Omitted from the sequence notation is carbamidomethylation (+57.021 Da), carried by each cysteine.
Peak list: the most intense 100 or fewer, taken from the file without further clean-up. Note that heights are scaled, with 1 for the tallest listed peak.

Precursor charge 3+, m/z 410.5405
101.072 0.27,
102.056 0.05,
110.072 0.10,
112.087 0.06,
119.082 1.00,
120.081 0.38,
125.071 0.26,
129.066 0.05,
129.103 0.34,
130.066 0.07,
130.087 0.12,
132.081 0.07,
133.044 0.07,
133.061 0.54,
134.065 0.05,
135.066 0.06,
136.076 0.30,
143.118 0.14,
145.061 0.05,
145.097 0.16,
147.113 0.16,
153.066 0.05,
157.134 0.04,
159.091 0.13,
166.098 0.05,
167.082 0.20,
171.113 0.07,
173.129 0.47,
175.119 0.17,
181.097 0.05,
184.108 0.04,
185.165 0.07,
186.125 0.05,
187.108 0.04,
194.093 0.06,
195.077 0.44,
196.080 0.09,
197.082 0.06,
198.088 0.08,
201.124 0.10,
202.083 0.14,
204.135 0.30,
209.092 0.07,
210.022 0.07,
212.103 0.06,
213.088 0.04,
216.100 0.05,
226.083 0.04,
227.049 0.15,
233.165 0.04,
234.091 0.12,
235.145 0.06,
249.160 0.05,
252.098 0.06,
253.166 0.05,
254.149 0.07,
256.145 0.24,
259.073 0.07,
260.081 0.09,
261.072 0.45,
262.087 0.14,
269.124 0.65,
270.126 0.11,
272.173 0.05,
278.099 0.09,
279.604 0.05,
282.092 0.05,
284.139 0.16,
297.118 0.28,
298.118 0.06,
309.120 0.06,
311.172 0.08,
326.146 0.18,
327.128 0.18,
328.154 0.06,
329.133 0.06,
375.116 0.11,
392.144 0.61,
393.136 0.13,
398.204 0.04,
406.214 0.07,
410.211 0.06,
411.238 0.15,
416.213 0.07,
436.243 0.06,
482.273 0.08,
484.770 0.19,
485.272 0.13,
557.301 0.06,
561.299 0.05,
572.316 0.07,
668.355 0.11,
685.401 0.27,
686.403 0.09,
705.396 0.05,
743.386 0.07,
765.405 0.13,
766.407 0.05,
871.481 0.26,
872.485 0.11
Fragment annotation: 129.103 is y1-H2O; 204.135 is y2; 685.401 is y6; 871.481 is y7; 484.770 is y8^2; 147.113 is y1; 262.087 is b2; 485.272 is y8^2 13C; 159.091 is imm. W; 130.087 is y1-NH3; 234.091 is a2; 872.485 is y7 13C; 686.403 is y6 13C; 133.044 is imm. C(cam); 572.316 is y5; 416.213 is y4; 112.087 is imm. R-NH3; 436.243 is y7^2; 186.125 is y2-H2O; 398.204 is y4-H2O; 187.108 is y2-NH3
Candidate peptides:
1. TCPWLRPDGK, probability 90%
Elemental formula: C54H84N16O15S
Intensity explained: 20%
Bond coverage: 7 of 9
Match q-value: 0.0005

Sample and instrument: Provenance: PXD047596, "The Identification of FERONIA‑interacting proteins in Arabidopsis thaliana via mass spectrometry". The sample was sourced from Arabidopsis thaliana. Proteolytic enzyme: trypsin. The fragmentation method was HCD, and the measurements were made on Q Exactive HF-X.